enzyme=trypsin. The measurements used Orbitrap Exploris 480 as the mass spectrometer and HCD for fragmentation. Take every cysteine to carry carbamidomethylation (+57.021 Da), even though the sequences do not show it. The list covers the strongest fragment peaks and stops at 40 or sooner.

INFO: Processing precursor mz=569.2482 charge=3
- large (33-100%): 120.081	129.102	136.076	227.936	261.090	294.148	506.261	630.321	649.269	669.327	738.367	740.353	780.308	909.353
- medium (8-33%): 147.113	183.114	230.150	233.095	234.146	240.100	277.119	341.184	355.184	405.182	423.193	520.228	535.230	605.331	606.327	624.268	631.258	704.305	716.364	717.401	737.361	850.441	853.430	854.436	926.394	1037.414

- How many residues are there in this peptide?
  13 residues.

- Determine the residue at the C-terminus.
  That is lysine (K).

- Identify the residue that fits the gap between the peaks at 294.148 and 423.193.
  The match is glutamate (E): gap 129.045, residue mass 129.043.

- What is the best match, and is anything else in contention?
  KMEMEMEQVFEM[+15.9949]K
Confidence in the match: almost certain, 99%

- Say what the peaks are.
  * 147.113 = y1 +K
* 294.148 = y2 +M[+15.9949]
* 423.193 = y3 +E
* 669.327 = y5 +VF
* 520.228 = b4
* 649.269 = b5 +E
* 780.308 = b6 +M
* 909.353 = b7 +E
* 1037.414 = b8 +Q
* 129.102 = y1-18
* 230.150 = y2-64
* 277.119 = y2-17
* 405.182 = y3-18
* 506.261 = y4-64
* 605.331 = y5-64
* 631.258 = b5-18
* 120.081 = immonium F

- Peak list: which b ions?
  b4, b5, b6, b7 and b8.

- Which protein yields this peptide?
  Septin-7 (Septin7, O55131, Mus musculus), residues 351 to 363; it is shared, with other genes numbering 3.

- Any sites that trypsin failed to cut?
  1, C-terminal to K1.

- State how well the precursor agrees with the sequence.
  Computed m/z 569.2483, giving -0.2 ppm error.